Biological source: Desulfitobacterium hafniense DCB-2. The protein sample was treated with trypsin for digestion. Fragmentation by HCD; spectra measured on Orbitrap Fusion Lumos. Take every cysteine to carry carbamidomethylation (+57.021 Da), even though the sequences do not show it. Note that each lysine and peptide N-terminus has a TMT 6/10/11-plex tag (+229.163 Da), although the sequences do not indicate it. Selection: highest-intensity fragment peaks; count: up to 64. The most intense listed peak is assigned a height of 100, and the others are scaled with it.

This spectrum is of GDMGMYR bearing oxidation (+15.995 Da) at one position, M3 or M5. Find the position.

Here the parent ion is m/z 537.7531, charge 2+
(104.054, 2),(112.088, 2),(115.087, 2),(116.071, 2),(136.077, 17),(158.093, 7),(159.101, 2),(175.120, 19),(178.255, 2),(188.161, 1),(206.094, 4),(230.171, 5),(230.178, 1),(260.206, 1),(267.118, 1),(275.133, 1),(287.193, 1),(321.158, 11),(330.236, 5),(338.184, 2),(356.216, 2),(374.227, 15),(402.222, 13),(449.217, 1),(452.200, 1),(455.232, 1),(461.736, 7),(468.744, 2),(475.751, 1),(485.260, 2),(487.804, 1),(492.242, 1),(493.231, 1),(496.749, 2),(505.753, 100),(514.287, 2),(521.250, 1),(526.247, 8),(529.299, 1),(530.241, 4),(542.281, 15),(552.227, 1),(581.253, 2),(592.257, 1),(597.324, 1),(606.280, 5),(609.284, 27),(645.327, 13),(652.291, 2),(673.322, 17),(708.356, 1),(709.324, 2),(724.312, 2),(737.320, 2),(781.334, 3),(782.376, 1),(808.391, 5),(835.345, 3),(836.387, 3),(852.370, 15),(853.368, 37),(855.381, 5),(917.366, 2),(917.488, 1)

The modification is on M3: GDM[+15.9949]GMYR. M3, not M5, is consistent with y4 at 526.247 and b4 at 606.280.

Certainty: 99%
Ions assigned: precursor-CH4SO 2+ (505.75) | y5-CH4SO (609.28) | y1 (175.12) | b5-CH4SO (673.32) | Y immonium (136.08) | b4-CH4SO (542.28) | a2 (374.23) | b2 (402.22) | y2-NH3 (321.16) | y4 (526.25) | y1-NH3 (158.09) | intact tag (230.17) | b4 (606.28) | b6-CH4SO (836.39) | M immonium (104.05) | b5 (737.32) | y2 (338.18) | R-NH3 immonium (112.09) | a5 (709.32) | b3-CH4SO (485.26) | y6-CH4SO (724.31) | b1 (287.19) | y3-NH3 (452.20)